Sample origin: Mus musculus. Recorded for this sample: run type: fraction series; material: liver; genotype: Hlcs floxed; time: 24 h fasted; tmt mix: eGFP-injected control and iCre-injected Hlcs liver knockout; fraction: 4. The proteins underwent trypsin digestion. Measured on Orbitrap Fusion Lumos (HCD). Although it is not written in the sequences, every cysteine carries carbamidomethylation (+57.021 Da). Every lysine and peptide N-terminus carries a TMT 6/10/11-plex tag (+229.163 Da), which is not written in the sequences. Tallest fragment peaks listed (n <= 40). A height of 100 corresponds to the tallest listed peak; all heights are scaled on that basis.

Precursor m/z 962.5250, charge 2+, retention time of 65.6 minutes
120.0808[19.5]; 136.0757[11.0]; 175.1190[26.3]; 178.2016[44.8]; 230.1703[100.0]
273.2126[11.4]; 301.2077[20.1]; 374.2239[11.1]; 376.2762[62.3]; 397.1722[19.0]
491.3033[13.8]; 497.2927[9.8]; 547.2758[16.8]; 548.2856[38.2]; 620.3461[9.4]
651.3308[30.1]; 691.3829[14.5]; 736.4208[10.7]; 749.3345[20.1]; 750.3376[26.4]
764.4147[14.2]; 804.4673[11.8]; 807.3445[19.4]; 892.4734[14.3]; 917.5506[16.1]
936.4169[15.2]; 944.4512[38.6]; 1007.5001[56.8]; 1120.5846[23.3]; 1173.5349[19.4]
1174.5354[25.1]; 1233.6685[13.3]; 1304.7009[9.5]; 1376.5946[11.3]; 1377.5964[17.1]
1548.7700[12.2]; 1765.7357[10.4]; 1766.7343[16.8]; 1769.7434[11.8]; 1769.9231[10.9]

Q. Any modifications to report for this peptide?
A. No modifications to list.

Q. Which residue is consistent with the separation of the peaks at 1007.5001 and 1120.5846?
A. Measured gap 113.0845 versus residue mass 113.0841: a match to leucine or isoleucine (L/I).

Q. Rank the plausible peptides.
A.
1. GSYNLQDLLAEDK (secure, 99%)

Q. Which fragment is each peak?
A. 376.2762 -> y1, 491.3033 -> y2, 620.3461 -> y3, 691.3829 -> y4, 804.4673 -> y5, 917.5506 -> y6, 374.2239 -> b2, 651.3308 -> b4, 764.4147 -> b5, 892.4734 -> b6, 1007.5001 -> b7, 1120.5846 -> b8, 1233.6685 -> b9, 1304.7009 -> b10, 1548.7700 -> b12, 736.4208 -> a5, 136.0757 -> imm Y, 230.1703 -> cleaved tag

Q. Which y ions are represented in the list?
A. y1, y2, y3, y4, y5 and y6.

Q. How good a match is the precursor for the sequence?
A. m/z calculated: 962.5250. Resulting error: 0.0 ppm.

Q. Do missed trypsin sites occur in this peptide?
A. No missed sites.

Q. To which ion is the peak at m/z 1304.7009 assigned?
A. m/z 1304.7009 is due to b10, that is, the first 10 residues (GSYNLQDLLA), charge 1+.